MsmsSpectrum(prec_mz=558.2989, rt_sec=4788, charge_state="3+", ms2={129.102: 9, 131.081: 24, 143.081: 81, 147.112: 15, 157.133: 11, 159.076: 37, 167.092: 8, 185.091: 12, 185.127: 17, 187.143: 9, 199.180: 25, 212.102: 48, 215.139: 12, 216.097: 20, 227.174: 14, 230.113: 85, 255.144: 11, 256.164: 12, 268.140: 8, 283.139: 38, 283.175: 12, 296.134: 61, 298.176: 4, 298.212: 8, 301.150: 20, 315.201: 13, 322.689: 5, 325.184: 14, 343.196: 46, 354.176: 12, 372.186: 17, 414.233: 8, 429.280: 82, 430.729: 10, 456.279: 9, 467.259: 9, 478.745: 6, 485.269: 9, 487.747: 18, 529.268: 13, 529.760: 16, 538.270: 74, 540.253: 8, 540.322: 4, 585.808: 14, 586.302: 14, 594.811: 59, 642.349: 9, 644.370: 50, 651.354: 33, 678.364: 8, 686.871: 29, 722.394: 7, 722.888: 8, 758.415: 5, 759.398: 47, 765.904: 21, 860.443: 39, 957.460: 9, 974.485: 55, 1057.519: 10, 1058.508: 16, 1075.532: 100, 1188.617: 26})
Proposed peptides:
* AASAALITNTNSQPK(cm)K: moderate, 70%
Labelled peaks: 1075.53 y(9), 230.11 b(3), 143.08 b(2), 538.27 y(9)^2, 594.81 y(10)^2, 974.49 y(8), 212.10 b(3)-H2O, 759.40 y(6), 343.20 internal-SAAL, 860.44 y(7), 283.14 b(4)-H2O, 159.08 internal-AS, 651.35 y(11)^2, 686.87 y(12)^2, 1188.62 y(10), 199.18 internal-LI-CO, 131.08 internal-AS-CO, 765.90 y(14)^2, 216.10 internal-TN, 301.15 b(4), 487.75 y(8)^2, 372.19 b(5), 185.13 internal-AL, 1058.51 y(9)-NH3, 529.76 y(9)-NH3^2, 147.11 y(1), 227.17 internal-LI, 586.30 y(10)-NH3^2, 585.81 y(10)-H2O^2, 315.20 y(2)-H2O, 529.27 y(9)-H2O^2, 256.16 internal-AAL, 354.18 b(5)-H2O, 215.14 internal-IT, 157.13 internal-AL-CO, 1057.52 y(9)-H2O, 430.73 y(7)^2, 485.27 b(6), 187.14 internal-IT-CO, 642.35 y(11)-H2O^2, 957.46 y(8)-NH3, 129.10 y(1)-H2O, 467.26 b(6)-H2O, 298.21 internal-ALI, 678.36 y(12)-NH3^2, 722.39 y(13)^2, 478.75 y(8)-H2O^2

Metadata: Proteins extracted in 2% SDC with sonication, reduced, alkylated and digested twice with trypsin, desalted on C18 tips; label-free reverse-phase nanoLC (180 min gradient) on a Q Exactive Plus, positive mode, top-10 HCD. Digestion protease: trypsin. The technique used to fragment the peptides was HCD.